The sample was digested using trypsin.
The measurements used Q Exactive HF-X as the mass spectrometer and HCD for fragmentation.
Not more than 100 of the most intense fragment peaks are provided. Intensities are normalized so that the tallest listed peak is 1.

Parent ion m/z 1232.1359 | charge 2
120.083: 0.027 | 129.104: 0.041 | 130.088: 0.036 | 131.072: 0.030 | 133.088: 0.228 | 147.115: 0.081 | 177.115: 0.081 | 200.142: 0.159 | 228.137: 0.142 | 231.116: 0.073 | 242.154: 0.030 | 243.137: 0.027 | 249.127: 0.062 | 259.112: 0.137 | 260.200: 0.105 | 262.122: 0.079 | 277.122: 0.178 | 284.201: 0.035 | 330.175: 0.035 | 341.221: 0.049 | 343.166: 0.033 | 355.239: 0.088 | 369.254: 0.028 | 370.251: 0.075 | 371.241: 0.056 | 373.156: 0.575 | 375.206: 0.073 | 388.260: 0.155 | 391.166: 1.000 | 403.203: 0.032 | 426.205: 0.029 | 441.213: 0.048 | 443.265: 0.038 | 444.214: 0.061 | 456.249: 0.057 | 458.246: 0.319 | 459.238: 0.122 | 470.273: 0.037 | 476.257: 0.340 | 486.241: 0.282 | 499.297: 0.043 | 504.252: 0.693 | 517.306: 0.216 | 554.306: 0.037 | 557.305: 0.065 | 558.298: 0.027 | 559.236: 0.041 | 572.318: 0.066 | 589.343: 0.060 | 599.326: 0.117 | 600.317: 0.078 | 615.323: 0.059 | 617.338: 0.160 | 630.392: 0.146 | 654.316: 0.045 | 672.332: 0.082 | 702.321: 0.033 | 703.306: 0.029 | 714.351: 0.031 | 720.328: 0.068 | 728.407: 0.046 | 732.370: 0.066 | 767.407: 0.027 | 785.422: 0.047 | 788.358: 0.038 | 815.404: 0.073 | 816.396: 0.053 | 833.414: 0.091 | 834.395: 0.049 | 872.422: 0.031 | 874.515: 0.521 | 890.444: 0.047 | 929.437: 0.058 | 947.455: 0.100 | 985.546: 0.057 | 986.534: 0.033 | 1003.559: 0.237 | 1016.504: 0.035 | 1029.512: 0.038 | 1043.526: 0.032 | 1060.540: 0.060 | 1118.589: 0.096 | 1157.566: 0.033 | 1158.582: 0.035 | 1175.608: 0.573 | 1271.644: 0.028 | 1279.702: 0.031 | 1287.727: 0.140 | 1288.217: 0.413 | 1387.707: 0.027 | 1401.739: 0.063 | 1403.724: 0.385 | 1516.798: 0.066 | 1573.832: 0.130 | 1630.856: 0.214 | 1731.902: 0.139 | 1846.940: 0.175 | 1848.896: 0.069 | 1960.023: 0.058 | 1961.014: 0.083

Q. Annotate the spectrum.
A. [(391.166, "b3"), (504.252, "b4"), (373.156, "b3-H2O"), (1175.608, "y10"), (874.515, "y7"), (1403.724, "y12"), (476.257, "a4"), (486.241, "b4-H2O"), (1003.559, "y8"), (517.306, "y4"), (1630.856, "y15"), (277.122, "b2"), (1846.940, "y17"), (617.338, "b5"), (200.142, "internal NI-CO"), (388.260, "y3"), (630.392, "y5"), (228.137, "internal NI"), (1731.902, "y16"), (259.112, "b2-H2O"), (1573.832, "y14"), (599.326, "b5-H2O"), (260.200, "y2"), (947.455, "b9"), (1118.589, "y9"), (833.414, "b7"), (1961.014, "y18 13C"), (147.115, "y1"), (262.122, "internal FN"), (370.251, "y3-H2O"), (815.404, "b7-H2O"), (375.206, "internal FNI"), (1516.798, "y13"), (732.370, "b6"), (249.127, "a2"), (1060.540, "b10"), (589.343, "a5"), (615.323, "internal PFLEQ"), (1960.023, "y18"), (985.546, "y8-H2O"), (456.249, "internal NIID"), (816.396, "b7-NH3"), (341.221, "internal NII"), (890.444, "b8"), (728.407, "internal PFLEQI"), (499.297, "y4-H2O"), (129.104, "y1-H2O"), (130.088, "y1-NH3"), (1158.582, "y10-NH3"), (343.166, "internal GGID"), (1157.566, "b11-H2O"), (986.534, "y8-NH3"), (1043.526, "b10-NH3"), (872.422, "b8-H2O"), (714.351, "b6-H2O"), (242.154, "internal QI"), (120.083, "immonium F"), (243.137, "internal LE")]

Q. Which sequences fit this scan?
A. EFNIIDTGGIDIGDEPFLEQIK
Match probability: 0.99

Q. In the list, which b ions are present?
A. b2, b3, b4, b5, b6, b7, b8, b9 and b10.